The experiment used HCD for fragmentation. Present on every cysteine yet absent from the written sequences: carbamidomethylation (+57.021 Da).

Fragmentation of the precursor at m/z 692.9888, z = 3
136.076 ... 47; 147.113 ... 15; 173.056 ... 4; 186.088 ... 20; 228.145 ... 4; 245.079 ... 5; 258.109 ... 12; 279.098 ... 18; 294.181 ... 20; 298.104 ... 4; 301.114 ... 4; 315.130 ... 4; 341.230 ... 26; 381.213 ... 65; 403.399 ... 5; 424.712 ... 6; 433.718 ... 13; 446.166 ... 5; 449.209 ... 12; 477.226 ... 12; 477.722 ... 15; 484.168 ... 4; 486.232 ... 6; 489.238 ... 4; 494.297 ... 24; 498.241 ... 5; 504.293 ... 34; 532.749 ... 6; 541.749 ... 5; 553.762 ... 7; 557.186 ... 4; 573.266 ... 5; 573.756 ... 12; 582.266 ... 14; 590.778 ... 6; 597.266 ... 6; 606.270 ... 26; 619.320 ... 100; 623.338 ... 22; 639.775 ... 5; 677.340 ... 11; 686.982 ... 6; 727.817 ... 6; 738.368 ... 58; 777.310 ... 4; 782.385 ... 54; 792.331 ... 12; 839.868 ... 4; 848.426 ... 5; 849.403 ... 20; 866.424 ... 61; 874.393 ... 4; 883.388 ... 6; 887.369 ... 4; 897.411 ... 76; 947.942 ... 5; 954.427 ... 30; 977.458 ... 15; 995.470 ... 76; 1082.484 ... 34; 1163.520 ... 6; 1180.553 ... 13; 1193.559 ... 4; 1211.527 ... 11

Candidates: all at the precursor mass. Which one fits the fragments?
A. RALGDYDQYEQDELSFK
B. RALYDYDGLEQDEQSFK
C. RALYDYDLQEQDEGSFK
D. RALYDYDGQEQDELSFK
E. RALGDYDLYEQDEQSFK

Answer: D (RALYDYDGQEQDELSFK). Matched b and y ions stand at 18 for A, 14 for B, 12 for C, 27 for D and 5 for E.

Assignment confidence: 99%
Annotation: 136.076 is imm. Y | 147.113 is y1 | 173.056 is internal DG | 186.088 is internal GQ | 228.145 is b2 | 245.079 is internal DE | 258.109 is internal QE | 279.098 is internal YD | 294.181 is y2 | 301.114 is internal DGQ | 315.130 is internal GQE | 341.230 is b3 | 381.213 is y3 | 424.712 is y7-H2O^2+ | 433.718 is y7^2+ | 449.209 is b7^2+ | 477.722 is b8^2+ | 494.297 is y4 | 498.241 is y8^2+ | 504.293 is b4 | 532.749 is b9-H2O^2+ | 541.749 is b9^2+ | 557.186 is internal YDYD | 582.266 is y10-NH3^2+ | 590.778 is y10^2+ | 597.266 is b10-H2O^2+ | 606.270 is b10^2+ | 619.320 is b5 | 623.338 is y5 | 639.775 is y11-NH3^2+ | 686.982 is parent-H2O^3+ | 727.817 is b12^2+ | 738.368 is y6 | 782.385 is b6 | 792.331 is b13^2+ | 839.868 is b14-H2O^2+ | 849.403 is y7-NH3 | 866.424 is y7 | 883.388 is b15-H2O^2+ | 897.411 is b7 | 954.427 is b8 | 977.458 is y8-H2O | 995.470 is y8 | 1082.484 is b9 | 1163.520 is y10-NH3 | 1180.553 is y10 | 1211.527 is b10